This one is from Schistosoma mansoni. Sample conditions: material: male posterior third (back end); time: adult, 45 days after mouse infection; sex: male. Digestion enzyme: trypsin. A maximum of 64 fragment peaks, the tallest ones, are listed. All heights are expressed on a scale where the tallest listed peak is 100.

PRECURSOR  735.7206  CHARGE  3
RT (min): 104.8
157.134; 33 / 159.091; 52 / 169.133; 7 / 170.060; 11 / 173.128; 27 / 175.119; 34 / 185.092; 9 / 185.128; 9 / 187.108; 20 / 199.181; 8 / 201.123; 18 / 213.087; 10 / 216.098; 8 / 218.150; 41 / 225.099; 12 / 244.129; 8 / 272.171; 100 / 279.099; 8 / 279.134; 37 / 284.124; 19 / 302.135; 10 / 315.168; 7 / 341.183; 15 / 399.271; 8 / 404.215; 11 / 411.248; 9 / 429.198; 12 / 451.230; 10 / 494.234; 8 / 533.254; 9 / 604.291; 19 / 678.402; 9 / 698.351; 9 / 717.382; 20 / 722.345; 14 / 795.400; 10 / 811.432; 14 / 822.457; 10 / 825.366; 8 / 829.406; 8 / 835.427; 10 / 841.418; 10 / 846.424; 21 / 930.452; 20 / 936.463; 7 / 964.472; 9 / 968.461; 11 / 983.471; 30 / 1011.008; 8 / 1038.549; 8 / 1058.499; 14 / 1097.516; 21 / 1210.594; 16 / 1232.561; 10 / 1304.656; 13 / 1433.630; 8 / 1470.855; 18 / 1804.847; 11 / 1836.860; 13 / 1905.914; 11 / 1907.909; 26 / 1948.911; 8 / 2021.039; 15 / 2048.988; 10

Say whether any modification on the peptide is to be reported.
No, there is none to report.

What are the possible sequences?
- AIPDKGVNSIINHELAEADAK (prob. 99%)

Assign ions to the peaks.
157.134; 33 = a(2)+ / 159.091; 52 = unassigned / 169.133; 7 = unassigned / 170.060; 11 = unassigned / 173.128; 27 = unassigned / 175.119; 34 = unassigned / 185.092; 9 = unassigned / 185.128; 9 = b(2)+ / 187.108; 20 = unassigned / 199.181; 8 = unassigned / 201.123; 18 = y(2)-NH3+ / 213.087; 10 = unassigned / 216.098; 8 = unassigned / 218.150; 41 = y(2)+ / 225.099; 12 = unassigned / 244.129; 8 = unassigned / 272.171; 100 = unassigned / 279.099; 8 = unassigned / 279.134; 37 = unassigned / 284.124; 19 = unassigned / 302.135; 10 = unassigned / 315.168; 7 = y(3)-H2O+ / 341.183; 15 = internal-PDK / 399.271; 8 = unassigned / 404.215; 11 = y(4)+ / 411.248; 9 = unassigned / 429.198; 12 = unassigned / 451.230; 10 = internal-HELA / 494.234; 8 = internal-INHE / 533.254; 9 = y(5)+ / 604.291; 19 = y(6)+ / 678.402; 9 = unassigned / 698.351; 9 = unassigned / 717.382; 20 = y(7)+ / 722.345; 14 = unassigned / 795.400; 10 = unassigned / 811.432; 14 = unassigned / 822.457; 10 = unassigned / 825.366; 8 = unassigned / 829.406; 8 = y(8)-NH3+ / 835.427; 10 = unassigned / 841.418; 10 = unassigned / 846.424; 21 = y(8)+ / 930.452; 20 = unassigned / 936.463; 7 = unassigned / 964.472; 9 = unassigned / 968.461; 11 = unassigned / 983.471; 30 = y(9)+ / 1011.008; 8 = y(19)++ / 1038.549; 8 = unassigned / 1058.499; 14 = unassigned / 1097.516; 21 = y(10)+ / 1210.594; 16 = y(11)+ / 1232.561; 10 = unassigned / 1304.656; 13 = unassigned / 1433.630; 8 = unassigned / 1470.855; 18 = unassigned / 1804.847; 11 = unassigned / 1836.860; 13 = unassigned / 1905.914; 11 = unassigned / 1907.909; 26 = unassigned / 1948.911; 8 = unassigned / 2021.039; 15 = y(19)+ / 2048.988; 10 = unassigned

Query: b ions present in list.
b2.

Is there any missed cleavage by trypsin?
1, namely after K5.

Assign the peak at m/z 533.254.
m/z 533.254 = y(5)+; the last 5 residues (EADAK), charge 1+.

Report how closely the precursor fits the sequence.
The error is -1.7 ppm relative to the theoretical m/z of 735.7218.